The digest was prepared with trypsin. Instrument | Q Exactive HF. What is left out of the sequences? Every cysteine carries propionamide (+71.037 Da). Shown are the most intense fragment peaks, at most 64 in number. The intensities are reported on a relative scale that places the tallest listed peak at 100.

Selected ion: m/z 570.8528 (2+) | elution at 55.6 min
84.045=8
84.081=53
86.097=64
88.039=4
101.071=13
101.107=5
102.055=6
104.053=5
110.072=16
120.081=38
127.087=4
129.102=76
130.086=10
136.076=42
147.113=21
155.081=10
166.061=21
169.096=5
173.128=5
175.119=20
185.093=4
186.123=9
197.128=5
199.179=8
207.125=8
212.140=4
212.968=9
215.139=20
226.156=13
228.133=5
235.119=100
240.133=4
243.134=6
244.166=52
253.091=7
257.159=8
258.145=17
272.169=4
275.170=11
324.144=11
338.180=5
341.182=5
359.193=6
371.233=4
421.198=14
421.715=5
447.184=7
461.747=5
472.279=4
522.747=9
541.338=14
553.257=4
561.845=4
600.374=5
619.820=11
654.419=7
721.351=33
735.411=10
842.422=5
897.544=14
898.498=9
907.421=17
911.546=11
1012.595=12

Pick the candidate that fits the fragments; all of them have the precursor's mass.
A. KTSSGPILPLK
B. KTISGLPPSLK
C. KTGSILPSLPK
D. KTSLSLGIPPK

KTGSILPSLPK (C). Count of matched b and y ions: 3 for A, 6 for B, 8 for C and 5 for D.

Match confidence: confident, 99%
Marked peaks: {"129.102": "y1-H2O", "86.097": "Imm-L/I", "84.081": "Imm-K-NH3", "244.166": "y2", "147.113": "y1", "258.145": "internal-GSI", "541.338": "y5", "897.544": "b9", "226.156": "y2-H2O", "1012.595": "y10", "911.546": "y9", "130.086": "y1-NH3", "654.419": "y6", "359.193": "internal-TGSI", "600.374": "b6", "101.107": "a1", "561.845": "p-H2O^2", "212.140": "b2-H2O", "240.133": "internal-GSI-H2O"}